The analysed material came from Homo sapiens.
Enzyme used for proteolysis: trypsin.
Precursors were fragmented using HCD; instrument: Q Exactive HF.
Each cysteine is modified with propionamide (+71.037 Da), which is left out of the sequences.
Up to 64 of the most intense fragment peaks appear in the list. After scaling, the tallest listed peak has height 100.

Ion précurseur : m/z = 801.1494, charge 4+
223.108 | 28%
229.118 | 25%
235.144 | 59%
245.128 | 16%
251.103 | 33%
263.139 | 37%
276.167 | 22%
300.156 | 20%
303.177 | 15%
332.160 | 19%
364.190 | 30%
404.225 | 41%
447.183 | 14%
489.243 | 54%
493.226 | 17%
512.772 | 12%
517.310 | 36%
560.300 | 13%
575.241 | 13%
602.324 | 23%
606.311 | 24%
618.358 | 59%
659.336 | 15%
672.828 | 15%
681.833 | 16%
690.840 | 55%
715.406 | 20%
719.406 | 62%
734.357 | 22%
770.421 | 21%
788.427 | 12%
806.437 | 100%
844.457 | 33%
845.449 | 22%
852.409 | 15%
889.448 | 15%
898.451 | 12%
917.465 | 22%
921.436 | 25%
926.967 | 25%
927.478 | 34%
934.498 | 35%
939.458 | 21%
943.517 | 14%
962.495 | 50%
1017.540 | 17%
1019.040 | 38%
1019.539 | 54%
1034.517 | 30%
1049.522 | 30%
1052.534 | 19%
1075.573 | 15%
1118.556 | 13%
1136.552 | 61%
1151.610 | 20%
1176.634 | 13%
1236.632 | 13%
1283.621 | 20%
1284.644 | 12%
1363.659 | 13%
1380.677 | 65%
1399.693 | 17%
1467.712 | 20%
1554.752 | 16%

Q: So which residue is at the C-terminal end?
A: R, arginine.

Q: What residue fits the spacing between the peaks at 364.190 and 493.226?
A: A gap of 129.036 fits glutamate (E), residue mass 129.043.

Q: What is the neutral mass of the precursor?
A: 3200.568 Da; that is (m/z − 1.00728) times 4.

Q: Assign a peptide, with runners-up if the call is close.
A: YVTEIVM[+15.9949]SIVTTFFSSPFSDQSTTLQTR [99%]

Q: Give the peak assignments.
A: y2 +TR = 276.17, y3 +Q = 404.23, y4 +L = 517.31, y5 +T = 618.36, y6 +T = 719.41, y7 +S = 806.44, y8 +Q = 934.50, y9 +D = 1049.52, y10 +S = 1136.55, y11 +F = 1283.62, y12 +P = 1380.68, y12^2 = 690.84, y13 +S = 1467.71, y13^2 = 734.36, y14 +S = 1554.75, b2 +YV = 263.14, b3 +T = 364.19, b4 +E = 493.23, b5 +I = 606.31, b7 +VM[+15.9949] = 852.41, b8 +S = 939.46, b9 +I = 1052.53, b10 +V = 1151.61, y7-H2O = 788.43, y8-NH3 = 917.47, y10-H2O = 1118.56, y12-NH3 = 1363.66, y12-H2O^2 = 681.83, b2-H2O = 245.13, b8-H2O = 921.44, b9-H2O = 1034.52, a2 = 235.14, internal SPF = 332.16

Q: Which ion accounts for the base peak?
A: You are looking at y7 at m/z 806.437, which corresponds to the last 7 residues (STTLQTR), charge 1+.

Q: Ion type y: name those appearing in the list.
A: y2, y3, y4, y5, y6, y7, y8, y9, y10, y11, y12, y13 and y14.

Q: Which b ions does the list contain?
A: b2, b3, b4, b5, b7, b8, b9 and b10.

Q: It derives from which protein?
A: Inositol 1,4,5-trisphosphate-gated calcium channel ITPR1 (ITPR1, Q14643), residues 1487 to 1514.